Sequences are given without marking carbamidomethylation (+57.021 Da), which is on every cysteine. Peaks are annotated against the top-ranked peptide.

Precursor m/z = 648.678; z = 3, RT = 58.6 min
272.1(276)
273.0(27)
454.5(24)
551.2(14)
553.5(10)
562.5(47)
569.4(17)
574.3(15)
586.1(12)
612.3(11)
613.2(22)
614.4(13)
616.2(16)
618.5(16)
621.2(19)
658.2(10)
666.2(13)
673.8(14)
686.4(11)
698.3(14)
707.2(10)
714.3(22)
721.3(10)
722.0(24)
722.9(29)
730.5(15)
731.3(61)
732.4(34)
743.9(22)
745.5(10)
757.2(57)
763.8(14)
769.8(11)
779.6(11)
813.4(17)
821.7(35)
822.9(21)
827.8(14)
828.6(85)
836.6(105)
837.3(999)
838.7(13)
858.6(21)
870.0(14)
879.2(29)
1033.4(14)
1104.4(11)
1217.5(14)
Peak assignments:
m/z 272.1: y2
m/z 613.2: y5
m/z 714.3: y6
m/z 858.6: y15(2+)
m/z 731.3: b13(2+)
m/z 837.3: b15(2+)
m/z 722.0: b13-18(2+)
m/z 828.6: b15-17(2+)
Sequence: DIVKIAKQNGYTEPDPR, 0.90
Mods: none
Molecular formula: C85H138N24O28
Bond coverage: 5 of 16
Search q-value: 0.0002
Protein: Homoserine dehydrogenase (hom6, O94671)
Order not shown by the fragments: D1-I2, V3-Y11, P14-D15, P16-R17

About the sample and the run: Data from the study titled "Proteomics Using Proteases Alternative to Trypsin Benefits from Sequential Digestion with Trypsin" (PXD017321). The sample originates from Schizosaccharomyces pombe OY26. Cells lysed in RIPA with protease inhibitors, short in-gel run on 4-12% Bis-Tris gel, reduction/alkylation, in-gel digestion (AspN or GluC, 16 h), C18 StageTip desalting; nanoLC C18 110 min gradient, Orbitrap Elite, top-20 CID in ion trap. Sample conditions: strain: oy26; material: whole cell lysate; extract: in-gel digest with AspN. Cleavage enzyme: Asp-N. The mass spectrometer used was LTQ Orbitrap Elite, with CID as the fragmentation method. Fragment tolerance: 0.5 m/z.